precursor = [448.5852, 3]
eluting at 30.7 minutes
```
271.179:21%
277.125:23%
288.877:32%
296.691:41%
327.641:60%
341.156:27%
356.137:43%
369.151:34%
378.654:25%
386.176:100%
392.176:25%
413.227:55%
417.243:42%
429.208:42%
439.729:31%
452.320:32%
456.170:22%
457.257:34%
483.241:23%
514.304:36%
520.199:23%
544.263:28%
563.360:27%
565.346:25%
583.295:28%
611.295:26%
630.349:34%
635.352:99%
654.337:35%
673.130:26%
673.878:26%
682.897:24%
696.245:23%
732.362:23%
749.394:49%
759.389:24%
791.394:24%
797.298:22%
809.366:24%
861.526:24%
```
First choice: RDNPQAVVAVFK (very likely, 90%)
Chemical formula: C60H98N18O17
Monoisotopic mass: 1342.7357 Da
Mass error: -1.5 ppm
Share of listed intensity explained: 18%
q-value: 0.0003
From protein: 23S rRNA methyltransferase (CCNA_01245, A0A0H3C6W2)
Protein positions: 93-104
Explained peaks: 386.176 b(3), 369.151 b(3)-NH3, 583.295 a(5), 563.360 y(5), 611.295 b(5), 861.526 y(8)

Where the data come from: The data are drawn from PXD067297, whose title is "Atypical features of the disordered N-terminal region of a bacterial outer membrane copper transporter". Sampled organism(s): Caulobacter vibrioides NA1000. Sample conditions: strain: NA1000; medium: PYE. Cleavage enzyme: trypsin. Analysis was carried out on timsTOF Pro.